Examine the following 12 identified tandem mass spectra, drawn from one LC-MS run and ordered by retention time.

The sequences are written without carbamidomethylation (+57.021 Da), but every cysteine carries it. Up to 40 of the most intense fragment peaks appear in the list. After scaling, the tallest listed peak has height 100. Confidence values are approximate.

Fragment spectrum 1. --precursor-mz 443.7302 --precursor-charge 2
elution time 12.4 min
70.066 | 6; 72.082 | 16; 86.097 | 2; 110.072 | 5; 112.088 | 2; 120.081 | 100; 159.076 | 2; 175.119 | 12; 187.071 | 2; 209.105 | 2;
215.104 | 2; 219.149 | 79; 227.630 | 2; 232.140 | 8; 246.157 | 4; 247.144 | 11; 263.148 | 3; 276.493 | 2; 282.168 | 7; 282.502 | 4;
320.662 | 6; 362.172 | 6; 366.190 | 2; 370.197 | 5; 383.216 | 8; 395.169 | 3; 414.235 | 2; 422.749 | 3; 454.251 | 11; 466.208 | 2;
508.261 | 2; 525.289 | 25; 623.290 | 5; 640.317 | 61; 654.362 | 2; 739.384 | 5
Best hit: FVDAAHAR
Probability correct: 0.99
Matched peaks:
70.066 | 6 = ?; 72.082 | 16 = V immonium; 86.097 | 2 = ?; 110.072 | 5 = H immonium; 112.088 | 2 = R-NH3 immonium; 120.081 | 100 = F immonium; 159.076 | 2 = internal-DA-CO; 175.119 | 12 = y1; 187.071 | 2 = internal-DA; 209.105 | 2 = internal-AH;
215.104 | 2 = internal-VD; 219.149 | 79 = a2; 227.630 | 2 = y4++; 232.140 | 8 = ?; 246.157 | 4 = y2; 247.144 | 11 = b2; 263.148 | 3 = y5++; 276.493 | 2 = ?; 282.168 | 7 = ?; 282.502 | 4 = ?;
320.662 | 6 = y6++; 362.172 | 6 = b3; 366.190 | 2 = y3-NH3; 370.197 | 5 = y7++; 383.216 | 8 = y3; 395.169 | 3 = internal-DAAH; 414.235 | 2 = ?; 422.749 | 3 = ?; 454.251 | 11 = y4; 466.208 | 2 = ?;
508.261 | 2 = y5-NH3; 525.289 | 25 = y5; 623.290 | 5 = b6-H2O; 640.317 | 61 = y6; 654.362 | 2 = ?; 739.384 | 5 = y7

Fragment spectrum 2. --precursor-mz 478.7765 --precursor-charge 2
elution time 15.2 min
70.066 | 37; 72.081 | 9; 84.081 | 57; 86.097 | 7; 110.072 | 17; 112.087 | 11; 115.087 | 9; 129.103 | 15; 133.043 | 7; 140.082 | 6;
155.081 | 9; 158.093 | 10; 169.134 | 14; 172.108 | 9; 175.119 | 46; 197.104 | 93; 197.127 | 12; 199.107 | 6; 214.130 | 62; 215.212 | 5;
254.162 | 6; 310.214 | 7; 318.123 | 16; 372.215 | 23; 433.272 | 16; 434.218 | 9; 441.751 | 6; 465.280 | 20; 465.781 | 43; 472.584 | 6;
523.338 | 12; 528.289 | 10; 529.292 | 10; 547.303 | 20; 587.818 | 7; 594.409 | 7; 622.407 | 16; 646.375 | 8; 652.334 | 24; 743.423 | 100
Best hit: GRPVIVCR
Probability correct: 0.99
Matched peaks:
70.066 | 37 = P immonium; 72.081 | 9 = V immonium; 84.081 | 57 = ?; 86.097 | 7 = L/I immonium; 110.072 | 17 = ?; 112.087 | 11 = R-NH3 immonium; 115.087 | 9 = ?; 129.103 | 15 = ?; 133.043 | 7 = C(cam) immonium; 140.082 | 6 = ?;
155.081 | 9 = ?; 158.093 | 10 = y1-NH3; 169.134 | 14 = internal-PV-CO; 172.108 | 9 = ?; 175.119 | 46 = y1; 197.104 | 93 = b2-NH3; 197.127 | 12 = internal-PV; 199.107 | 6 = ?; 214.130 | 62 = b2; 215.212 | 5 = ?;
254.162 | 6 = internal-RP; 310.214 | 7 = internal-PVI; 318.123 | 16 = y2-NH3; 372.215 | 23 = y6++; 433.272 | 16 = ?; 434.218 | 9 = y3; 441.751 | 6 = y7-NH3++; 465.280 | 20 = ?; 465.781 | 43 = ?; 472.584 | 6 = ?;
523.338 | 12 = b5; 528.289 | 10 = ?; 529.292 | 10 = y4-H2O; 547.303 | 20 = y4; 587.818 | 7 = ?; 594.409 | 7 = a6; 622.407 | 16 = b6; 646.375 | 8 = y5; 652.334 | 24 = ?; 743.423 | 100 = y6

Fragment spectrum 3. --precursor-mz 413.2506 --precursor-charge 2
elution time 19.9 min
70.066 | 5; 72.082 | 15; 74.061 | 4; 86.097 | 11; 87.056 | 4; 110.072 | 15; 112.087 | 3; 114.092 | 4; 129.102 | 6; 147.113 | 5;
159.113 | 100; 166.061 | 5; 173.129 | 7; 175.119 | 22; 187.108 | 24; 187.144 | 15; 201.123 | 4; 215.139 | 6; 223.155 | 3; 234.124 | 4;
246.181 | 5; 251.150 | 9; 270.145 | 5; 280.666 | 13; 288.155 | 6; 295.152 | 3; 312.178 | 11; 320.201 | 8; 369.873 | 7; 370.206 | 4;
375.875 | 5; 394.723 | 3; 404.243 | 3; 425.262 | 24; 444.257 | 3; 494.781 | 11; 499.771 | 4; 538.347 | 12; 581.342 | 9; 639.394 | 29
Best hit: SVTLIHR
Probability correct: 0.99
Matched peaks:
70.066 | 5 = ?; 72.082 | 15 = V immonium; 74.061 | 4 = T immonium; 86.097 | 11 = L/I immonium; 87.056 | 4 = ?; 110.072 | 15 = H immonium; 112.087 | 3 = R-NH3 immonium; 114.092 | 4 = ?; 129.102 | 6 = ?; 147.113 | 5 = ?;
159.113 | 100 = a2; 166.061 | 5 = ?; 173.129 | 7 = internal-VT-CO; 175.119 | 22 = y1; 187.108 | 24 = b2; 187.144 | 15 = internal-TL-CO; 201.123 | 4 = internal-VT; 215.139 | 6 = internal-TL; 223.155 | 3 = internal-IH-CO; 234.124 | 4 = ?;
246.181 | 5 = ?; 251.150 | 9 = internal-IH; 270.145 | 5 = b3-H2O; 280.666 | 13 = ?; 288.155 | 6 = b3; 295.152 | 3 = y2-NH3; 312.178 | 11 = y2; 320.201 | 8 = y5++; 369.873 | 7 = ?; 370.206 | 4 = ?;
375.875 | 5 = ?; 394.723 | 3 = ?; 404.243 | 3 = precursor-H2O++; 425.262 | 24 = y3; 444.257 | 3 = ?; 494.781 | 11 = ?; 499.771 | 4 = ?; 538.347 | 12 = y4; 581.342 | 9 = ?; 639.394 | 29 = y5

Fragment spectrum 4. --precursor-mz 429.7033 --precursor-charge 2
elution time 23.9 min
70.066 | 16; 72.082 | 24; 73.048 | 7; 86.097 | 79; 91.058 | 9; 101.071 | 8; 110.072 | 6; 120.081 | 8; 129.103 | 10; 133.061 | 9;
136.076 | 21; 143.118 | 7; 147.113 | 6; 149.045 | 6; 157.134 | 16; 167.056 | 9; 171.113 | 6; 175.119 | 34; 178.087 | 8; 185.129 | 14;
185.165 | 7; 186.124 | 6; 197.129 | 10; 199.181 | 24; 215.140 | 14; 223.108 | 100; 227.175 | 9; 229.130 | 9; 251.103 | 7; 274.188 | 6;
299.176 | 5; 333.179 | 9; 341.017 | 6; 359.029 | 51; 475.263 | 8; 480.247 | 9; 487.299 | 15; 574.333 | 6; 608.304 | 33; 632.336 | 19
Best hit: SYGAFGEK
Probability correct: 0.99
Matched peaks:
70.066 | 16 = ?; 72.082 | 24 = ?; 73.048 | 7 = ?; 86.097 | 79 = ?; 91.058 | 9 = ?; 101.071 | 8 = ?; 110.072 | 6 = ?; 120.081 | 8 = F immonium; 129.103 | 10 = y1-H2O; 133.061 | 9 = ?;
136.076 | 21 = Y immonium; 143.118 | 7 = ?; 147.113 | 6 = y1; 149.045 | 6 = ?; 157.134 | 16 = ?; 167.056 | 9 = ?; 171.113 | 6 = ?; 175.119 | 34 = ?; 178.087 | 8 = ?; 185.129 | 14 = ?;
185.165 | 7 = ?; 186.124 | 6 = ?; 197.129 | 10 = ?; 199.181 | 24 = ?; 215.140 | 14 = ?; 223.108 | 100 = a2; 227.175 | 9 = ?; 229.130 | 9 = ?; 251.103 | 7 = b2; 274.188 | 6 = ?;
299.176 | 5 = ?; 333.179 | 9 = y3; 341.017 | 6 = ?; 359.029 | 51 = ?; 475.263 | 8 = ?; 480.247 | 9 = y4; 487.299 | 15 = ?; 574.333 | 6 = ?; 608.304 | 33 = y6; 632.336 | 19 = ?

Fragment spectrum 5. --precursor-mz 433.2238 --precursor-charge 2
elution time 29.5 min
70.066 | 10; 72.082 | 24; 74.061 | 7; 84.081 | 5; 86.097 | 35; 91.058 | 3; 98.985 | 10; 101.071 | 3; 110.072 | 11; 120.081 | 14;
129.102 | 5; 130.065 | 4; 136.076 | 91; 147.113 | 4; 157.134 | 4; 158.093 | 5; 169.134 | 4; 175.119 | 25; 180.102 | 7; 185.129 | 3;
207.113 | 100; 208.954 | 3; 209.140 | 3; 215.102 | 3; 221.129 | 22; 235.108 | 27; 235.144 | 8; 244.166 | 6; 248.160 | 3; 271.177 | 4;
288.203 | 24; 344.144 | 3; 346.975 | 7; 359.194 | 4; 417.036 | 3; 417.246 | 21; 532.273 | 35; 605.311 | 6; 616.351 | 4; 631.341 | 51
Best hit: AYVDELR
Probability correct: 0.99
Matched peaks:
70.066 | 10 = ?; 72.082 | 24 = V immonium; 74.061 | 7 = ?; 84.081 | 5 = ?; 86.097 | 35 = L/I immonium; 91.058 | 3 = ?; 98.985 | 10 = ?; 101.071 | 3 = ?; 110.072 | 11 = ?; 120.081 | 14 = ?;
129.102 | 5 = ?; 130.065 | 4 = ?; 136.076 | 91 = Y immonium; 147.113 | 4 = ?; 157.134 | 4 = ?; 158.093 | 5 = y1-NH3; 169.134 | 4 = ?; 175.119 | 25 = y1; 180.102 | 7 = ?; 185.129 | 3 = ?;
207.113 | 100 = a2; 208.954 | 3 = ?; 209.140 | 3 = ?; 215.102 | 3 = internal-VD; 221.129 | 22 = ?; 235.108 | 27 = b2; 235.144 | 8 = ?; 244.166 | 6 = ?; 248.160 | 3 = ?; 271.177 | 4 = y2-NH3;
288.203 | 24 = y2; 344.144 | 3 = internal-VDE; 346.975 | 7 = ?; 359.194 | 4 = ?; 417.036 | 3 = ?; 417.246 | 21 = y3; 532.273 | 35 = y4; 605.311 | 6 = ?; 616.351 | 4 = ?; 631.341 | 51 = y5

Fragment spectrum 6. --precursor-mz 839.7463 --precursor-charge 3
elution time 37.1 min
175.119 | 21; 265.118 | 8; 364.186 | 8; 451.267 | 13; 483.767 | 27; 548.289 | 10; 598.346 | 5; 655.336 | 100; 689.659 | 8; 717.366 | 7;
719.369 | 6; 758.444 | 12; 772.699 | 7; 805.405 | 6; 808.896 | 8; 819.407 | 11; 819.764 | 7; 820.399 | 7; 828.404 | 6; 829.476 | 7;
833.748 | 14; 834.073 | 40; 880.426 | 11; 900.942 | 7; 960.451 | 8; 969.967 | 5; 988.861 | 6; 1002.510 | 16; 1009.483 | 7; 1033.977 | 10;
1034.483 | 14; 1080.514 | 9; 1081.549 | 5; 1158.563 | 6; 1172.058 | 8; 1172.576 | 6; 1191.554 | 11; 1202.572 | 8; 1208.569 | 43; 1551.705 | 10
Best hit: ALWARPRDEVDQAEYHELYR
Probability correct: 0.99
Matched peaks:
175.119 | 21 = y1; 265.118 | 8 = ?; 364.186 | 8 = ?; 451.267 | 13 = y3; 483.767 | 27 = b8++; 548.289 | 10 = b9++; 598.346 | 5 = b5; 655.336 | 100 = b11++; 689.659 | 8 = ?; 717.366 | 7 = y5;
719.369 | 6 = b12++; 758.444 | 12 = ?; 772.699 | 7 = ?; 805.405 | 6 = ?; 808.896 | 8 = ?; 819.407 | 11 = b14++; 819.764 | 7 = ?; 820.399 | 7 = ?; 828.404 | 6 = ?; 829.476 | 7 = ?;
833.748 | 14 = precursor-H2O+++; 834.073 | 40 = precursor-NH3+++; 880.426 | 11 = y6; 900.942 | 7 = b15++; 960.451 | 8 = y15++; 969.967 | 5 = ?; 988.861 | 6 = ?; 1002.510 | 16 = ?; 1009.483 | 7 = y7; 1033.977 | 10 = b17++;
1034.483 | 14 = b17++ iso1; 1080.514 | 9 = y8; 1081.549 | 5 = ?; 1158.563 | 6 = ?; 1172.058 | 8 = b19++; 1172.576 | 6 = ?; 1191.554 | 11 = y9-NH3; 1202.572 | 8 = ?; 1208.569 | 43 = y9; 1551.705 | 10 = y12

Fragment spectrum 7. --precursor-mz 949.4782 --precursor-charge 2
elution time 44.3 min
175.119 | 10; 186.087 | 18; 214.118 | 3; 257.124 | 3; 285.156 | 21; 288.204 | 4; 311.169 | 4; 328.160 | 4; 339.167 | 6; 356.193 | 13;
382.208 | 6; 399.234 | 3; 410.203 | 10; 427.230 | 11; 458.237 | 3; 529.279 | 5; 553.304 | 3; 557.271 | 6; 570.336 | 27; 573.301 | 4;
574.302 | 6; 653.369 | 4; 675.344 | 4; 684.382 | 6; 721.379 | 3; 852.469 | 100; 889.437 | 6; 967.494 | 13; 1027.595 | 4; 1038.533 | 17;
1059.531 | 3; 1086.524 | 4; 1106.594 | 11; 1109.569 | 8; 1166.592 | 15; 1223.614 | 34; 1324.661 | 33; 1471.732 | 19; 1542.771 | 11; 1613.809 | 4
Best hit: ANVAAFTGGAADPANPANLR
Probability correct: 0.99
Matched peaks:
175.119 | 10 = y1; 186.087 | 18 = b2; 214.118 | 3 = internal-NV; 257.124 | 3 = internal-GGAA; 285.156 | 21 = b3; 288.204 | 4 = y2; 311.169 | 4 = ?; 328.160 | 4 = ?; 339.167 | 6 = b4-NH3; 356.193 | 13 = b4;
382.208 | 6 = ?; 399.234 | 3 = a5; 410.203 | 10 = b5-NH3; 427.230 | 11 = b5; 458.237 | 3 = ?; 529.279 | 5 = ?; 553.304 | 3 = y5-NH3; 557.271 | 6 = b6-NH3; 570.336 | 27 = y5; 573.301 | 4 = ?;
574.302 | 6 = b6; 653.369 | 4 = ?; 675.344 | 4 = b7; 684.382 | 6 = y6; 721.379 | 3 = ?; 852.469 | 100 = y8; 889.437 | 6 = ?; 967.494 | 13 = y9; 1027.595 | 4 = ?; 1038.533 | 17 = y10;
1059.531 | 3 = ?; 1086.524 | 4 = ?; 1106.594 | 11 = ?; 1109.569 | 8 = y11; 1166.592 | 15 = y12; 1223.614 | 34 = y13; 1324.661 | 33 = y14; 1471.732 | 19 = y15; 1542.771 | 11 = y16; 1613.809 | 4 = y17

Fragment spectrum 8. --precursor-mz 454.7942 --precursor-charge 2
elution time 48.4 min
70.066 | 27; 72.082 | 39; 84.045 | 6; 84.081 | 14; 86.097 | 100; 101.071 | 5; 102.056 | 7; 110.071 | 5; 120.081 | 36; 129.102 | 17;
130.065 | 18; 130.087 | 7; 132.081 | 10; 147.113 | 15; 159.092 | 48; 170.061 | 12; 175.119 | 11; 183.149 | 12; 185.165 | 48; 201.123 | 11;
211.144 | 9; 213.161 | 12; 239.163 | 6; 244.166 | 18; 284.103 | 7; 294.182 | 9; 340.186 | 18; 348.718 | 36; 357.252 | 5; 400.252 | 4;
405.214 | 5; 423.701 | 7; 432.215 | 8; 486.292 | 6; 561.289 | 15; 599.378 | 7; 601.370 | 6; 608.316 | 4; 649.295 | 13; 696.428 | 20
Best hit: VLPLELPK
Probability correct: 0.99
Matched peaks:
70.066 | 27 = P immonium; 72.082 | 39 = V immonium; 84.045 | 6 = E-H2O immonium; 84.081 | 14 = K-NH3 immonium; 86.097 | 100 = L/I immonium; 101.071 | 5 = ?; 102.056 | 7 = E immonium; 110.071 | 5 = ?; 120.081 | 36 = ?; 129.102 | 17 = y1-H2O;
130.065 | 18 = ?; 130.087 | 7 = y1-NH3; 132.081 | 10 = ?; 147.113 | 15 = y1; 159.092 | 48 = ?; 170.061 | 12 = ?; 175.119 | 11 = ?; 183.149 | 12 = internal-LP-CO; 185.165 | 48 = a2; 201.123 | 11 = ?;
211.144 | 9 = internal-LP; 213.161 | 12 = b2; 239.163 | 6 = ?; 244.166 | 18 = y2; 284.103 | 7 = ?; 294.182 | 9 = ?; 340.186 | 18 = internal-PLE; 348.718 | 36 = y6++; 357.252 | 5 = y3; 400.252 | 4 = ?;
405.214 | 5 = ?; 423.701 | 7 = ?; 432.215 | 8 = ?; 486.292 | 6 = y4; 561.289 | 15 = ?; 599.378 | 7 = y5; 601.370 | 6 = ?; 608.316 | 4 = ?; 649.295 | 13 = ?; 696.428 | 20 = y6

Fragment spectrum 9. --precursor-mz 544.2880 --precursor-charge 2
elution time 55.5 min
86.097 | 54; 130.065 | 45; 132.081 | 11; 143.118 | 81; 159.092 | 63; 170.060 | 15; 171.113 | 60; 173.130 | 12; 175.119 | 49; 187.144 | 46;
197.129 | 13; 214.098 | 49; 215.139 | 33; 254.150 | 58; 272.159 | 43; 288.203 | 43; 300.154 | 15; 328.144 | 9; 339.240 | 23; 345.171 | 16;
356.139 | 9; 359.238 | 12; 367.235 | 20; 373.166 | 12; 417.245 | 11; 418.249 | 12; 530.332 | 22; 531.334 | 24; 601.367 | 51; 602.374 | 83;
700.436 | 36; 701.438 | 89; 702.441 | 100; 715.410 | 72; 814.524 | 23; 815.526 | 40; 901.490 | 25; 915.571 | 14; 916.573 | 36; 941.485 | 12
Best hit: WWLNELAR
Probability correct: 0.98
Matched peaks:
86.097 | 54 = L/I immonium; 130.065 | 45 = ?; 132.081 | 11 = ?; 143.118 | 81 = ?; 159.092 | 63 = W immonium; 170.060 | 15 = ?; 171.113 | 60 = ?; 173.130 | 12 = ?; 175.119 | 49 = y1; 187.144 | 46 = ?;
197.129 | 13 = ?; 214.098 | 49 = ?; 215.139 | 33 = ?; 254.150 | 58 = ?; 272.159 | 43 = ?; 288.203 | 43 = ?; 300.154 | 15 = ?; 328.144 | 9 = ?; 339.240 | 23 = ?; 345.171 | 16 = a2;
356.139 | 9 = ?; 359.238 | 12 = y3; 367.235 | 20 = ?; 373.166 | 12 = b2; 417.245 | 11 = ?; 418.249 | 12 = ?; 530.332 | 22 = ?; 531.334 | 24 = ?; 601.367 | 51 = ?; 602.374 | 83 = ?;
700.436 | 36 = ?; 701.438 | 89 = ?; 702.441 | 100 = ?; 715.410 | 72 = y6; 814.524 | 23 = ?; 815.526 | 40 = ?; 901.490 | 25 = y7; 915.571 | 14 = ?; 916.573 | 36 = ?; 941.485 | 12 = ?
Another precursor seems to contribute: GLTLVALELR, charge 2, m/z 542.84; its peaks: b2 171.113, b3 272.159, y2 288.203, y3 417.245, y4 530.332, y5 601.367, y6 700.436

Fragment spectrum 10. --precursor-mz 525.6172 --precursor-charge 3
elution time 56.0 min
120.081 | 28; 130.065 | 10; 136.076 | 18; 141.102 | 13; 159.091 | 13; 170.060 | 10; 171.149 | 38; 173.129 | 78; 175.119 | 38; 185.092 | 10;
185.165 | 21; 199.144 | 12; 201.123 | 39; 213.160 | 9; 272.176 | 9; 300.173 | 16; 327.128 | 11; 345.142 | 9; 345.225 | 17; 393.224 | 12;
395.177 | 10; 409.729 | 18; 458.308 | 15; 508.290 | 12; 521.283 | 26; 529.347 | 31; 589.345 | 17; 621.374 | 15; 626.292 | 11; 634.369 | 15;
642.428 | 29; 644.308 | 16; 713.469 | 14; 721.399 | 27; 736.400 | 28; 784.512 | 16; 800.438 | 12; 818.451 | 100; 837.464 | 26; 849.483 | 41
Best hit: LWENTLPSIQAFR
Probability correct: 0.99
Matched peaks:
120.081 | 28 = F immonium; 130.065 | 10 = ?; 136.076 | 18 = ?; 141.102 | 13 = ?; 159.091 | 13 = W immonium; 170.060 | 10 = ?; 171.149 | 38 = ?; 173.129 | 78 = ?; 175.119 | 38 = y1; 185.092 | 10 = ?;
185.165 | 21 = ?; 199.144 | 12 = ?; 201.123 | 39 = ?; 213.160 | 9 = ?; 272.176 | 9 = a2; 300.173 | 16 = b2; 327.128 | 11 = internal-ENT-H2O; 345.142 | 9 = internal-ENT; 345.225 | 17 = ?; 393.224 | 12 = y3;
395.177 | 10 = ?; 409.729 | 18 = y7++; 458.308 | 15 = ?; 508.290 | 12 = y9-NH3++; 521.283 | 26 = y4; 529.347 | 31 = ?; 589.345 | 17 = ?; 621.374 | 15 = ?; 626.292 | 11 = b5-H2O; 634.369 | 15 = y5;
642.428 | 29 = ?; 644.308 | 16 = b5; 713.469 | 14 = ?; 721.399 | 27 = y6; 736.400 | 28 = ?; 784.512 | 16 = ?; 800.438 | 12 = y7-H2O; 818.451 | 100 = y7; 837.464 | 26 = ?; 849.483 | 41 = ?

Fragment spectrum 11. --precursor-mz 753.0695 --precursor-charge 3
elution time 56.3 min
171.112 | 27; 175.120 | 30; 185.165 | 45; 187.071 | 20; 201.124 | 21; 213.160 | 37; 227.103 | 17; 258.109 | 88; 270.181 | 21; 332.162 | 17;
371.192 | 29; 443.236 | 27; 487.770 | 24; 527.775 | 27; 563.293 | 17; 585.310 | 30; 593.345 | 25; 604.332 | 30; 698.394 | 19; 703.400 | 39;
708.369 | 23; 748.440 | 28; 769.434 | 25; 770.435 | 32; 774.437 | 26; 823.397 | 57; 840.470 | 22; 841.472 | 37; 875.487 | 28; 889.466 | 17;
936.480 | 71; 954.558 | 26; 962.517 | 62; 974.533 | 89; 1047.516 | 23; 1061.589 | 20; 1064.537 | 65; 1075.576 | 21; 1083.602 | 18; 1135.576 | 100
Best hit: IVTTPEEAAAAAAVSTAVSAEAVK
Probability correct: 0.90
Matched peaks:
171.112 | 27 = ?; 175.120 | 30 = ?; 185.165 | 45 = a2; 187.071 | 20 = ?; 201.124 | 21 = ?; 213.160 | 37 = b2; 227.103 | 17 = ?; 258.109 | 88 = ?; 270.181 | 21 = ?; 332.162 | 17 = ?;
371.192 | 29 = internal-AEAV; 443.236 | 27 = ?; 487.770 | 24 = ?; 527.775 | 27 = ?; 563.293 | 17 = ?; 585.310 | 30 = ?; 593.345 | 25 = ?; 604.332 | 30 = y6; 698.394 | 19 = ?; 703.400 | 39 = y7;
708.369 | 23 = ?; 748.440 | 28 = ?; 769.434 | 25 = ?; 770.435 | 32 = ?; 774.437 | 26 = y8; 823.397 | 57 = ?; 840.470 | 22 = ?; 841.472 | 37 = ?; 875.487 | 28 = y9; 889.466 | 17 = ?;
936.480 | 71 = ?; 954.558 | 26 = ?; 962.517 | 62 = y10; 974.533 | 89 = ?; 1047.516 | 23 = ?; 1061.589 | 20 = y11; 1064.537 | 65 = ?; 1075.576 | 21 = ?; 1083.602 | 18 = ?; 1135.576 | 100 = ?

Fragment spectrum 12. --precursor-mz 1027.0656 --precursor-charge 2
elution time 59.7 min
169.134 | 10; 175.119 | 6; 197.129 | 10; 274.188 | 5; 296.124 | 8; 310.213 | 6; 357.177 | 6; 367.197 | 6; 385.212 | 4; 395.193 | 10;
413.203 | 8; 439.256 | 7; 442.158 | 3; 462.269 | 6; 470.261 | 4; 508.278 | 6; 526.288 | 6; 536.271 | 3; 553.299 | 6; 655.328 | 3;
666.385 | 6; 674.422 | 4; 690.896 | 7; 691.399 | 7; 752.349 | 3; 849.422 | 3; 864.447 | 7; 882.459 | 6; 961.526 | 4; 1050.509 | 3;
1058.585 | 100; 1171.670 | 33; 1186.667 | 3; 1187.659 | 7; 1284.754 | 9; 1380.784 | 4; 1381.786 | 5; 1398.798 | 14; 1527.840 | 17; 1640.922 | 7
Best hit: ESPVIENLLPSAELVSSLR
Probability correct: 0.99
Matched peaks:
169.134 | 10 = internal-PV-CO; 175.119 | 6 = y1; 197.129 | 10 = internal-PV; 274.188 | 5 = ?; 296.124 | 8 = b3-H2O; 310.213 | 6 = internal-PVI; 357.177 | 6 = internal-IEN; 367.197 | 6 = ?; 385.212 | 4 = a4; 395.193 | 10 = b4-H2O;
413.203 | 8 = b4; 439.256 | 7 = internal-PVIE; 442.158 | 3 = ?; 462.269 | 6 = y4; 470.261 | 4 = internal-IENL; 508.278 | 6 = b5-H2O; 526.288 | 6 = b5; 536.271 | 3 = ?; 553.299 | 6 = internal-PVIEN; 655.328 | 3 = b6;
666.385 | 6 = internal-PVIENL; 674.422 | 4 = y6; 690.896 | 7 = y13-H2O++; 691.399 | 7 = y13-H2O++ iso1; 752.349 | 3 = b7-NH3; 849.422 | 3 = ?; 864.447 | 7 = b8-H2O; 882.459 | 6 = b8; 961.526 | 4 = y9; 1050.509 | 3 = ?;
1058.585 | 100 = y10; 1171.670 | 33 = y11; 1186.667 | 3 = ?; 1187.659 | 7 = ?; 1284.754 | 9 = y12; 1380.784 | 4 = y13-H2O; 1381.786 | 5 = y13-H2O iso1; 1398.798 | 14 = y13; 1527.840 | 17 = y14; 1640.922 | 7 = y15

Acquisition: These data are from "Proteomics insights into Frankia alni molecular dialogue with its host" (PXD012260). The sample was prepared from Frankia alni ACN14a. Sample conditions: strain: ACN14a. Proteins were digested with trypsin. The data come from Q Exactive.